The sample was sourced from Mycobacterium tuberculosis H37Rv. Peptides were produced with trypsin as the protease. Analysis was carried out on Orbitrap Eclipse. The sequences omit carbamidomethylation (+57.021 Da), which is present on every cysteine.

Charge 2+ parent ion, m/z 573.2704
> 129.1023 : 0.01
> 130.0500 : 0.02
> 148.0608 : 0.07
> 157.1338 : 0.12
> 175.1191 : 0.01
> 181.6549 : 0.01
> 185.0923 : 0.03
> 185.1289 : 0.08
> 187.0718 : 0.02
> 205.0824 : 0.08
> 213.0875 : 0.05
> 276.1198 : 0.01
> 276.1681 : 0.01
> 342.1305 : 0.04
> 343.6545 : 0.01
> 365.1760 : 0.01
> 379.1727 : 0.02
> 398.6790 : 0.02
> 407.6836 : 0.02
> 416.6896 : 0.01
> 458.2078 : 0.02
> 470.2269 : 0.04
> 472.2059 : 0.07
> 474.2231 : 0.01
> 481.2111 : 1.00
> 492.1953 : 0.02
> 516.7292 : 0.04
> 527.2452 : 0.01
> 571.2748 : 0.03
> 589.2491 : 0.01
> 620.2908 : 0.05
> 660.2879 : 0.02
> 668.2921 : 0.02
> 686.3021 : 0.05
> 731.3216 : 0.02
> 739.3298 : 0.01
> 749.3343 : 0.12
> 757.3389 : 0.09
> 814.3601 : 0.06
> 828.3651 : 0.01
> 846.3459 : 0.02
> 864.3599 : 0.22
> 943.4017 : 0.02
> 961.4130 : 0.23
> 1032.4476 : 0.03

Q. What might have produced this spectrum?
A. IAPDEKTDAGE (99%)

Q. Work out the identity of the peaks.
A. 130.0500 (y_1-H2O), 148.0608 (y_1), 157.1338 (a_2), 185.0923 (int(PD-CO)), 185.1289 (b_2), 187.0718 (y_2-H2O), 205.0824 (y_2), 213.0875 (int(PD)), 276.1198 (y_3), 342.1305 (int(PDE)), 470.2269 (int(PDEK)), 472.2059 (y_9-H2O++), 474.2231 (int(DEKT)), 481.2111 (y_9++), 492.1953 (y_5), 516.7292 (y_10++), 571.2748 (int(PDEKT)), 620.2908 (y_6), 686.3021 (int(PDEKTD)), 731.3216 (y_7-H2O), 749.3343 (y_7), 846.3459 (y_8-H2O), 864.3599 (y_8), 943.4017 (y_9-H2O), 961.4130 (y_9), 1032.4476 (y_10)

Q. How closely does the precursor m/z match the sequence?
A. The mass error is +1.3 ppm, as the calculated m/z is 573.2697.

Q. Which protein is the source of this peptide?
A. Uncharacterized protein Rv2083 (Rv2083, P9WLK3), residues 304 to 314.

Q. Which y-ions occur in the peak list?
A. y1, y2, y3, y5, y6, y7, y8, y9 and y10.